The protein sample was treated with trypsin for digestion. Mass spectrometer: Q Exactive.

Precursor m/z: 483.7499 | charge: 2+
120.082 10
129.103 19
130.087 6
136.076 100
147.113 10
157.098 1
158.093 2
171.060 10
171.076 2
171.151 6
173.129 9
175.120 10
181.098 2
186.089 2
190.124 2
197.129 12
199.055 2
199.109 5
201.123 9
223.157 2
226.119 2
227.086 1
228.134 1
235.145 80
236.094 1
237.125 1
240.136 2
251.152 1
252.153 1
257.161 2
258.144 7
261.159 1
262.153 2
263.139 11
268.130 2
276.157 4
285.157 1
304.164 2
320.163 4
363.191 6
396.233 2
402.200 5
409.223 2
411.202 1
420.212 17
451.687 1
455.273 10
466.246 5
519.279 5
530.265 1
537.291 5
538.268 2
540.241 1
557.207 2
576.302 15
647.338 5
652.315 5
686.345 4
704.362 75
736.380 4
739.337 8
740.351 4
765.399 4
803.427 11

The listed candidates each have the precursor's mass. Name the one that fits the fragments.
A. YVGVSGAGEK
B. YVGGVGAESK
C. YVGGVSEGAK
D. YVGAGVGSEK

D fits best. Matched fragment ions of the b and y series: 7 for A, 7 for B, 6 for C and 11 for D.

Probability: 0.99
Interpreted peaks:
147.113,y1
276.157,y2
363.191,y3
420.212,y4
519.279,y5
576.302,y6
647.338,y7
704.362,y8
803.427,y9
263.139,b2
320.163,b3
129.103,y1-H2O
130.087,y1-NH3
258.144,y2-H2O
402.200,y4-H2O
686.345,y8-H2O
235.145,a2
157.098,int VG
186.089,int GAG
228.134,int VGA
285.157,int VGAG
136.076,imm(Y)